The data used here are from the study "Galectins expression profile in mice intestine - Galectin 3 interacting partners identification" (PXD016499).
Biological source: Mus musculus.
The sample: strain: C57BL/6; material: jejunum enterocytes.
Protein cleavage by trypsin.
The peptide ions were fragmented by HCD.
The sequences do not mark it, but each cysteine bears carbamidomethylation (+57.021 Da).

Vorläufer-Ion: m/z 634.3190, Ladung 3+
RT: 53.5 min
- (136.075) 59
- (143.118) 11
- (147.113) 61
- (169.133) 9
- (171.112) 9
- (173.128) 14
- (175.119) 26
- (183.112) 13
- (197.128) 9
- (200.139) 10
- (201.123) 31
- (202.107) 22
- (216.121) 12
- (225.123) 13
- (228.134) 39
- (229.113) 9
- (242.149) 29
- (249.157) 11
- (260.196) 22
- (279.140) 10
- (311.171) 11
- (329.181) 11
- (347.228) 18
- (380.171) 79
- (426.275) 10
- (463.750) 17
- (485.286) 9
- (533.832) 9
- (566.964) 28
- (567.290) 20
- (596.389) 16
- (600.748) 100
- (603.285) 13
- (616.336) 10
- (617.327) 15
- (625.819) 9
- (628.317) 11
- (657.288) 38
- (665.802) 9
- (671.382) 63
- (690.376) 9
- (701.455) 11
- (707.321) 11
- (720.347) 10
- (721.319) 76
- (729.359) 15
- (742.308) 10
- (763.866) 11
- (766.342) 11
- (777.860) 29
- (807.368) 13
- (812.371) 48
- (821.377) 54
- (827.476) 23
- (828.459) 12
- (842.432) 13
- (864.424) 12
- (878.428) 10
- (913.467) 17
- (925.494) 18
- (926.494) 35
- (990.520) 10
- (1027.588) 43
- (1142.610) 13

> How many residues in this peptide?
15 residues in total.

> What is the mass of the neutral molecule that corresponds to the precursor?
Neutral mass: 1899.935 Da; formula: (m/z − 1.00728) × 3.

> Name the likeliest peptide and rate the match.
- SDRREDYYDIQLSIK	99%

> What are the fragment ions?
m/z 147.113: y1
m/z 260.196: y2
m/z 347.228: y3
m/z 701.455: y6
m/z 1142.610: y9
m/z 566.964: y13+++
m/z 380.171: b6++
m/z 600.748: b9++
m/z 657.288: b10++
m/z 721.319: b11++
m/z 777.860: b12++
m/z 821.377: b13++
m/z 742.308: b6-NH3
m/z 812.371: b13-H2O++
m/z 628.317: p-H2O+++
m/z 173.128: int(LS-CO)
m/z 183.112: int(LS-H2O)
m/z 201.123: int(LS)
m/z 242.149: int(IQ)
m/z 311.171: int(QLS-H2O)
m/z 329.181: int(QLS)
m/z 136.075: imm Y